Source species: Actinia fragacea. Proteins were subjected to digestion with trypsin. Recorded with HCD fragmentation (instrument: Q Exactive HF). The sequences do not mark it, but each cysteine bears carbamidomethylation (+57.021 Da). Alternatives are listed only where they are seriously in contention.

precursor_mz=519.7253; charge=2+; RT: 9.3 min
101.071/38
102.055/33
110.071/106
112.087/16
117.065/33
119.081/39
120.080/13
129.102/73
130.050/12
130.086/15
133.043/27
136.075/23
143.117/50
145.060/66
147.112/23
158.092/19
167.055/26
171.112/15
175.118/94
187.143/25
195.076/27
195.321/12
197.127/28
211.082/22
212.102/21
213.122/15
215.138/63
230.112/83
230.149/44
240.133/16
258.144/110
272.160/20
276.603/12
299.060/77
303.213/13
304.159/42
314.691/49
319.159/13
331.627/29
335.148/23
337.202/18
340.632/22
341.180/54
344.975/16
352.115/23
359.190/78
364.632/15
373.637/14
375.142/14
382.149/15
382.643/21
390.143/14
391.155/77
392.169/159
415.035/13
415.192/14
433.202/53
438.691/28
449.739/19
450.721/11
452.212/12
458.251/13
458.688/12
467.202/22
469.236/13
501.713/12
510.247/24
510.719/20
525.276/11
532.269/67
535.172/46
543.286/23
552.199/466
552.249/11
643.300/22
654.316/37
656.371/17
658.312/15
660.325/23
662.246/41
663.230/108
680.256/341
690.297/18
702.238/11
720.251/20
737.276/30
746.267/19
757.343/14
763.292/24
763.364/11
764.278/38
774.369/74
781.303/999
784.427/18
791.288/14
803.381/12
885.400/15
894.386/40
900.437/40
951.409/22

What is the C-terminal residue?
The residue is arginine (R).

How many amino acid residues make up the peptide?
Peptide length = 9 residues.

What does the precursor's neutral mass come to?
Evaluating 2 × (m/z − 1.00728) gives 1037.436 Da.

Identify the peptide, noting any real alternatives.
SGITQCGCR
Match confidence: almost certain

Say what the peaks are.
101.071: imm. Q | 112.087: imm. R-NH3 | 117.065: a2 | 133.043: imm. C(cam) | 143.117: GI-CO internal | 145.060: b2 | 158.092: y1-NH3 | 171.112: GI internal | 175.118: y1 | 187.143: IT-CO internal | 197.127: IT-H2O internal | 212.102: TQ-H2O internal | 215.138: IT internal | 230.112: TQ internal | 230.149: a3 | 240.133: b3-H2O | 258.144: b3 | 272.160: GIT internal | 276.603: y4++ | 335.148: y2 | 340.632: y5++ | 341.180: b4-H2O | 359.190: b4 | 375.142: y3-NH3 | 382.149: y6-H2O++ | 382.643: y6-NH3++ | 390.143: TQC internal | 391.155: y6++ | 392.169: y3 | 438.691: y7-H2O++ | 467.202: y8-H2O++ | 469.236: b5-H2O | 510.719: parent-H2O++ | 535.172: y4-NH3 | 552.199: y4 | 663.230: y5-NH3 | 680.256: y5 | 763.292: y6-H2O | 764.278: y6-NH3 | 781.303: y6 | 894.386: y7 | 951.409: y8

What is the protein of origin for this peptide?
Uncharacterized protein LOC116303311 (LOC116303311, A0A6P8INS9, Actinia tenebrosa), residues 64 to 72 (shared; other genes: 1).